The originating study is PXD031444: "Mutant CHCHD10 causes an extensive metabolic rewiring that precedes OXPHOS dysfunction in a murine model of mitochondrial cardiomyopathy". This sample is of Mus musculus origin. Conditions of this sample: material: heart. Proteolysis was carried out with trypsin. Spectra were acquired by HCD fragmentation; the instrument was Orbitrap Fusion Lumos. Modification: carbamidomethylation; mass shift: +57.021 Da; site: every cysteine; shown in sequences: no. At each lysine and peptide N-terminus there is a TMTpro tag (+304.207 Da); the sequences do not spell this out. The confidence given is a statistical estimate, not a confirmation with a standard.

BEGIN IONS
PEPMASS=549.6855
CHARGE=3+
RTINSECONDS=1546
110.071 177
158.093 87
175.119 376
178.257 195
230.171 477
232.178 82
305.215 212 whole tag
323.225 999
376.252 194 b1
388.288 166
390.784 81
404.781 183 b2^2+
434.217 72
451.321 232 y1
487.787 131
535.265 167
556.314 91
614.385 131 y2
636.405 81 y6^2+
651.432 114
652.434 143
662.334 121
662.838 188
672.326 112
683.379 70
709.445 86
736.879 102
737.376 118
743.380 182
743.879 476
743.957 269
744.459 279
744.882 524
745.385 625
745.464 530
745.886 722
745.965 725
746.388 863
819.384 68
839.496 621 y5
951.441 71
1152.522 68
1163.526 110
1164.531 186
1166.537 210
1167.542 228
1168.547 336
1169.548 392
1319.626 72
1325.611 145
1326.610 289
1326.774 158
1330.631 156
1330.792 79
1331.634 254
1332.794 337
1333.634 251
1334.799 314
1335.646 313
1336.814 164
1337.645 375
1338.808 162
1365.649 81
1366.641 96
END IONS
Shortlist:
* AKPGAYK - very likely, 90%
Mods: only the fixed ones
Formula: C58[13C]21H130N12[15N]6O18
Precursor mass error: +0.6 ppm
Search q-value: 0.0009
From protein: BOS complex subunit NOMO1 (Nomo1, Q6GQT9)
Organism: Mus musculus
Measured neutral mass: 1646.035 Da